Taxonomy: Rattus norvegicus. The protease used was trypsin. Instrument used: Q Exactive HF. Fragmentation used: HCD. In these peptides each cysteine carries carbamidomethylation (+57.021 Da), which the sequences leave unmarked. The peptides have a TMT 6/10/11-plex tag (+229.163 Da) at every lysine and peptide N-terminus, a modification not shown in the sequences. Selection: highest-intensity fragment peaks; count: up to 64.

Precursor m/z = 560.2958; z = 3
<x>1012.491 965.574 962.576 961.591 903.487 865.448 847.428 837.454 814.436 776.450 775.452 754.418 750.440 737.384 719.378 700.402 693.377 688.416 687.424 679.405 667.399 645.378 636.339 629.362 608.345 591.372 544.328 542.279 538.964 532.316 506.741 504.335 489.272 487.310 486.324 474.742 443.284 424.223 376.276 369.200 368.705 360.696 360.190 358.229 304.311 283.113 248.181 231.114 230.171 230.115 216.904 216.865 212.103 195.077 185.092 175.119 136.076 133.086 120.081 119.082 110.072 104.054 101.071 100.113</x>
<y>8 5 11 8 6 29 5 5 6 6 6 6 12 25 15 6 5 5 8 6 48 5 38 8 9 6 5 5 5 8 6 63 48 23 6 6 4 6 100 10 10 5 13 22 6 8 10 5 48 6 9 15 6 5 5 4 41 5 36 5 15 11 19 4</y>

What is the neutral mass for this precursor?
Taking the proton mass 1.00728 off the m/z and then multiplying by 3 gives 1677.866 Da.

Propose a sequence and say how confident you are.
QMFTQM[Oxidation]YQK
Conf.: confident

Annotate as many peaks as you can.
101.071  imm(Q)
104.054  imm(M)
120.081  imm(F)
136.076  imm(Y)
212.103  int. TQ-H2O
230.115  int. TQ
230.171  tag ion
358.229  b1
376.276  y1
486.324  y2-H2O
487.310  y2-NH3
489.272  b2
504.335  y2
538.964  prec-CH4SO(3+)
608.345  a3
636.339  b3
667.399  y3
719.378  b4-H2O
737.384  b4
750.440  y4-CH4SO
814.436  y4
837.454  a5
847.428  b5-H2O
865.448  b5
1012.491  b6

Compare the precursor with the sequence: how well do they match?
The theoretical value, m/z 560.2948, yields a relative error of +1.9 ppm.